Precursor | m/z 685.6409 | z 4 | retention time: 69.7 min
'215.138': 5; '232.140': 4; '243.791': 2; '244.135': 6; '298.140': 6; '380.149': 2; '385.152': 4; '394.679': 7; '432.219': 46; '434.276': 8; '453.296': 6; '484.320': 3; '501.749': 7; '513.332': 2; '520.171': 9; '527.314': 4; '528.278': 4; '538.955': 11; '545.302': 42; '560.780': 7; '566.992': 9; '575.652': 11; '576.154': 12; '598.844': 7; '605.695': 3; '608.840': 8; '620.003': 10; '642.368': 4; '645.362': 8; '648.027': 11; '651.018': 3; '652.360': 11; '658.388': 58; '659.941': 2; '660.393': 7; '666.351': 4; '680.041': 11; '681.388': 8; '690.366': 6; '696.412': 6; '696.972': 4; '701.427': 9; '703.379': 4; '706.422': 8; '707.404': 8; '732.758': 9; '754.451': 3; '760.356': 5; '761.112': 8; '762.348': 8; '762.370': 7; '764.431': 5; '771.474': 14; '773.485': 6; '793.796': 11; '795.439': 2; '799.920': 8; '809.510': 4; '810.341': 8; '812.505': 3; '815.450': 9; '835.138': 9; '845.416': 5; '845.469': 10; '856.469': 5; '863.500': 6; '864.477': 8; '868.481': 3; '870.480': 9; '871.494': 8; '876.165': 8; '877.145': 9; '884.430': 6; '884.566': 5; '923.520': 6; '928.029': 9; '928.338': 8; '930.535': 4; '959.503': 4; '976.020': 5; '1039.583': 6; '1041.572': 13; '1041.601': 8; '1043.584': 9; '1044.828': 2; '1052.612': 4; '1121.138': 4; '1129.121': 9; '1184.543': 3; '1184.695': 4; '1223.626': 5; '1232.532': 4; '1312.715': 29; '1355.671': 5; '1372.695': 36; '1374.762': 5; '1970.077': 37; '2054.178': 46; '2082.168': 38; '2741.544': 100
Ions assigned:
658.388	y(6)
432.219	y(4)
545.302	y(5)
2082.168	b(18)
771.474	y(7)
1041.572	b(18) 2+
793.796	b(21) 3+
434.276	y(8)-NH3 2+
706.422	y(13) 2+
681.388	p-NH3 4+
876.165	y(23) 3+
598.844	b(10)-H2O 2+
923.520	b(8)
884.566	y(8)
976.020	b(17)-H2O 2+
215.138	a(2)
232.140	y(2)
1184.695	y(11)
528.278	y(5)-NH3
484.320	b(4)
754.451	y(7)-NH3
795.439	y(21) 3+
Leading candidate: IEIKPQVDKYNINGKDIIILAEGR
Certainty: very strong, 99%
Calculated monoisotopic mass: 2738.5331 Da
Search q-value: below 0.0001
From protein: Adenosylhomocysteinase (ahcY, A5FJK3)
Residues: 326-349
Organism: Flavobacterium johnsoniae
Neutral mass: 2738.534 Da

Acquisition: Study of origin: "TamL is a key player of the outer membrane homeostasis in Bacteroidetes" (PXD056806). Organism(s): Flavobacterium johnsoniae. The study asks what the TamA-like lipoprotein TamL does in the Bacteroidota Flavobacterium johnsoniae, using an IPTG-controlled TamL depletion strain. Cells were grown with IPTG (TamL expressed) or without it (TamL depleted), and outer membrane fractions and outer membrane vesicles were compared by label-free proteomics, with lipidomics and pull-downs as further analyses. Sample conditions: medium: CYE medium. Protein digestion was performed with trypsin. Instrument | timsTOF Pro.